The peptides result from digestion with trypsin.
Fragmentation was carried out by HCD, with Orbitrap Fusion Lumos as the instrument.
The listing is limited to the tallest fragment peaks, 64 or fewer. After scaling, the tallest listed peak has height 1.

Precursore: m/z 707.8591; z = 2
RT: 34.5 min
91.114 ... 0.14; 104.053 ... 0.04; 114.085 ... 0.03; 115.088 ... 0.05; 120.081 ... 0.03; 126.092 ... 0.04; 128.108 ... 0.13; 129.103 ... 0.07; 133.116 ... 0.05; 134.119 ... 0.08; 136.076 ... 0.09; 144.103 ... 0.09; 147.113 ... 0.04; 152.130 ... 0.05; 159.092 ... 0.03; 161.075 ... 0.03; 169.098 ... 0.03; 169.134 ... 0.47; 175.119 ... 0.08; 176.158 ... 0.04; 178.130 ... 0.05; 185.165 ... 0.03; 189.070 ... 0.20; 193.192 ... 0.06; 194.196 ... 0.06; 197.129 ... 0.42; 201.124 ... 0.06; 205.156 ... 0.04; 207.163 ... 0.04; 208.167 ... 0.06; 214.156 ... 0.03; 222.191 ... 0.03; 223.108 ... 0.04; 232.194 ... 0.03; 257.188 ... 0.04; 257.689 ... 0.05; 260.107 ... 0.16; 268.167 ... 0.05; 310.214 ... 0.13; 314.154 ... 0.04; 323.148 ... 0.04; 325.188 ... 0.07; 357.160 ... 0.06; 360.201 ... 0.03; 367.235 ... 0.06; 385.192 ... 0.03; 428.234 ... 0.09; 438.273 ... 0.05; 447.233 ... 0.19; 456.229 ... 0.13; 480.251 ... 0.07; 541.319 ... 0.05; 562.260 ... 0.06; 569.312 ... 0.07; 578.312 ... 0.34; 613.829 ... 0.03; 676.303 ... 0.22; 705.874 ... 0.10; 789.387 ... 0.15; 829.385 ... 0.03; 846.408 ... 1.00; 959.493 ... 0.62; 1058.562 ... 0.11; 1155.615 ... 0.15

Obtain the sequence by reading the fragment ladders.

For precursor m/z 707.8591 and charge 2+: neutral mass 1413.704 Da.

From the C-terminus, the y series, with water plus one proton (19.018) as its origin:
y1 175.119: +156.101 = R
y(n) 360.201: +185.082 = perhaps A + N, or G + Q (order unknown)
y(n) 447.233: +87.032 = S
y(n) 562.260: +115.027 = D
y(n) 676.303: +114.043 = N
y(n) 789.387: +113.084 = L/I
y(n) 846.408: +57.021 = G
y(n) 959.493: +113.085 = L/I
y(n) 1058.562: +99.069 = V
y(n) 1155.615: +97.053 = P
Step from the last y ion to MH+: 259.10 = perhaps C(+57.02) + V, or M + Q (order unknown)

b ladder as read from the N-terminus, with a proton (1.007) as the base:
b2 189.070: +188.063 = perhaps G + M, or S + T (order unknown)
b3 260.107: +71.037 = A
b4 357.160: +97.053 = P
b5 456.229: +99.069 = V
b6 569.312: +113.083 = L/I

Putting the steps together: [188.063]APVLGLNDS[185.082]R. This is not a full sequence. L stands for leucine or isoleucine, which have the same mass.

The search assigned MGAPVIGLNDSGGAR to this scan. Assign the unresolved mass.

188.063 Da is MG, whose residues add up to 188.062.
185.082 Da is GGA, whose residues add up to 185.080.
Calculated mass 1413.703 Da; observed 1413.704 Da.

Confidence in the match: very high
Peak annotations: 104.053 -> immonium M, 161.075 -> a2, 169.098 -> AP internal, 169.134 -> PV-CO internal, 175.119 -> y1, 189.070 -> b2, 197.129 -> PV internal, 260.107 -> b3, 268.167 -> APV internal, 310.214 -> PVI internal, 325.188 -> GAPV internal, 357.160 -> b4, 360.201 -> y4, 367.235 -> PVIG internal, 428.234 -> a5, 447.233 -> y5, 456.229 -> b5, 480.251 -> y10 2+, 541.319 -> a6, 562.260 -> y6, 569.312 -> b6, 578.312 -> y12 2+, 613.829 -> y13 2+, 676.303 -> y7, 789.387 -> y8, 829.385 -> y9-NH3, 846.408 -> y9, 959.493 -> y10, 1058.562 -> y11, 1155.615 -> y12